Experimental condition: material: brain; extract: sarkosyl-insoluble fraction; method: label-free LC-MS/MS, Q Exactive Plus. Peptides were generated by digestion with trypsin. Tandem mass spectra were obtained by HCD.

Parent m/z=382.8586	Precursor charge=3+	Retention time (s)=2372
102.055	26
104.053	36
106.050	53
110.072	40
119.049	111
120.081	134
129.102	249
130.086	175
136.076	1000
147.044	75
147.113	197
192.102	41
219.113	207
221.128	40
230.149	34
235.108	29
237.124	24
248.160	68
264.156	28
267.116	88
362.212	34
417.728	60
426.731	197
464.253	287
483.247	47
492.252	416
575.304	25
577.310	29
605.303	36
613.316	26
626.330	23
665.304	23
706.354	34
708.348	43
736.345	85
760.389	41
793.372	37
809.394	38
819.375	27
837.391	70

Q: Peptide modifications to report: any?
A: No modification to report.

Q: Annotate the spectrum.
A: [(102.055, "immonium E"), (104.053, "immonium M"), (120.081, "immonium F"), (129.102, "y1-H2O"), (130.086, "y1-NH3"), (136.076, "immonium Y"), (147.113, "y1"), (230.149, "y2-H2O"), (248.160, "y2"), (267.116, "a2"), (362.212, "y6 2+"), (417.728, "y7-H2O 2+"), (426.731, "y7 2+"), (483.247, "y8-H2O 2+"), (492.252, "y8 2+")]

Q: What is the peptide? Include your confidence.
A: YMERFTATK (almost certain, 99%)

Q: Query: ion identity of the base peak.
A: For m/z 136.076, the assignment is immonium Y: the immonium ion of tyrosine.